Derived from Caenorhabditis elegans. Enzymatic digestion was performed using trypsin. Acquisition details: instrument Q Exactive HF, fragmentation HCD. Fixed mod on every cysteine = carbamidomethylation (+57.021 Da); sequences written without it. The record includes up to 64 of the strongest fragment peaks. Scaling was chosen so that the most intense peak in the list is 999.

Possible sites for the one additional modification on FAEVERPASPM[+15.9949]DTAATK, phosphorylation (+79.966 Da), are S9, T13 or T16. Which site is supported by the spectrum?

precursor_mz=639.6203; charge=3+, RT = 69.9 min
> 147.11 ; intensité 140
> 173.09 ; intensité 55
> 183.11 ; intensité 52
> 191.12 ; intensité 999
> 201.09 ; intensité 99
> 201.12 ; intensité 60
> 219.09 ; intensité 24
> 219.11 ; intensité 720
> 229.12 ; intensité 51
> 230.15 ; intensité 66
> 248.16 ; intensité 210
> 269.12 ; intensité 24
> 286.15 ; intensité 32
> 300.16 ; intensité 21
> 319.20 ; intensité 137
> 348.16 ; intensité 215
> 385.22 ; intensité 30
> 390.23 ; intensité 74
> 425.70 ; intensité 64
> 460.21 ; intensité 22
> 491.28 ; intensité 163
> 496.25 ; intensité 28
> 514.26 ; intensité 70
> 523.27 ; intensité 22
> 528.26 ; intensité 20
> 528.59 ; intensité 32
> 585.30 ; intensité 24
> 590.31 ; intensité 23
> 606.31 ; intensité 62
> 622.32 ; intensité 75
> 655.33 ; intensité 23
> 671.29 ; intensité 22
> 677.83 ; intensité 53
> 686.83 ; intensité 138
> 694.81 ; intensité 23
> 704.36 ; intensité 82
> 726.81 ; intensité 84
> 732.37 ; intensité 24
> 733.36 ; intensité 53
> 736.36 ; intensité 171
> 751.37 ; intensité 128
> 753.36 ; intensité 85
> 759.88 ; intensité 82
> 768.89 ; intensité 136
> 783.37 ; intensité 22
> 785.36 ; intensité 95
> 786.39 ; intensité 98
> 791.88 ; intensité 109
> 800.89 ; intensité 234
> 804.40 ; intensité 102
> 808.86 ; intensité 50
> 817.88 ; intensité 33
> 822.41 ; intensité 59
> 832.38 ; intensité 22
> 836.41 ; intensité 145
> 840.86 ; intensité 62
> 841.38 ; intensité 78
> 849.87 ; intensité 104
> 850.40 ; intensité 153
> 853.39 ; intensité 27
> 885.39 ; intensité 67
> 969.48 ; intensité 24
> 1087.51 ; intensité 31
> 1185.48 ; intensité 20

A modification at S9 accounts for y8²⁺ at 425.70, y5 at 491.28 and y8 at 850.40, whereas one at T13 does not. Fits S9, not T16: y2 at 248.16, y5 at 491.28 and y8 at 850.40. Modification site S9, peptide FAEVERPAS[+79.9663]PM[+15.9949]DTAATK.

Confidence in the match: 99%
Fragment ions: y1 at 147.11, y2 at 248.16, y3 at 319.20, y4 at 390.23, y5 at 491.28, y6 at 606.31, y8 at 850.40, y8²⁺ at 425.70, y11 at 1185.48, y12²⁺ at 671.29, y14²⁺ at 785.36, y15²⁺ at 849.87, y16²⁺ at 885.39, b2 at 219.11, b3 at 348.16, b6 at 732.37, y2-H2O at 230.15, y8-H2O at 832.38, y9-H3PO4²⁺ at 460.21, y11-H3PO4 at 1087.51, y13-H3PO4²⁺ at 686.83, y13-H2O²⁺ at 726.81, y14-H3PO4²⁺ at 736.36, y14-CH4SO²⁺ at 753.36, y15-H3PO4²⁺ at 800.89, y15-CH4SO²⁺ at 817.88, y15-H2O²⁺ at 840.86, y16-H3PO4²⁺ at 836.41, y16-CH4SO²⁺ at 853.39, b9-H3PO4 at 969.48, a2 at 191.12, internal TA at 173.09, internal AE at 201.09, internal EV-CO at 201.12, internal EV at 229.12, internal ER at 286.15, internal AEV at 300.16, internal VER at 385.22, internal EVER at 514.26